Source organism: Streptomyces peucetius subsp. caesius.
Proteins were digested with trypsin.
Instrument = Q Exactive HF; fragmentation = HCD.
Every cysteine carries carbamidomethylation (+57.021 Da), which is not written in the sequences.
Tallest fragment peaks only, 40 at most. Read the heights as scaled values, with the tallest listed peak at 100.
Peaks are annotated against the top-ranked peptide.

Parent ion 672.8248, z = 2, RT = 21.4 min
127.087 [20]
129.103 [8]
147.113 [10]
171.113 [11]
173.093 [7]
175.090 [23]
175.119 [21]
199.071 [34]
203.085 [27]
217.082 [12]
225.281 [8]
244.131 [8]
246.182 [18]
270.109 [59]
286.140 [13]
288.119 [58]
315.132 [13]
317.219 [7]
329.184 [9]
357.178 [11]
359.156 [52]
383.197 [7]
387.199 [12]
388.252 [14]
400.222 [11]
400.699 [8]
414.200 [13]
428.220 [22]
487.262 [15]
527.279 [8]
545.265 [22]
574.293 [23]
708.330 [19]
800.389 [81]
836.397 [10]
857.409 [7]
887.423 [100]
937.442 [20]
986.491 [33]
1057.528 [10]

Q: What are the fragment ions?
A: internal AV (171.11); internal TA (173.09); y1 (175.12); b2-H2O (199.07); b2 (217.08); internal TAA (244.13); b3-H2O (270.11); b3 (288.12); internal AAVS (329.18); b4 (359.16); y8 2+ (400.70); y5 (487.26); y6 (574.29); y8 (800.39); y9 (887.42); y10 (986.49); y11 (1057.53)

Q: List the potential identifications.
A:
1) DTAAVSPESPSAGR - 99%

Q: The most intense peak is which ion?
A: m/z 887.423 is identified as y9, representing the last 9 residues (SPESPSAGR), charge 1+.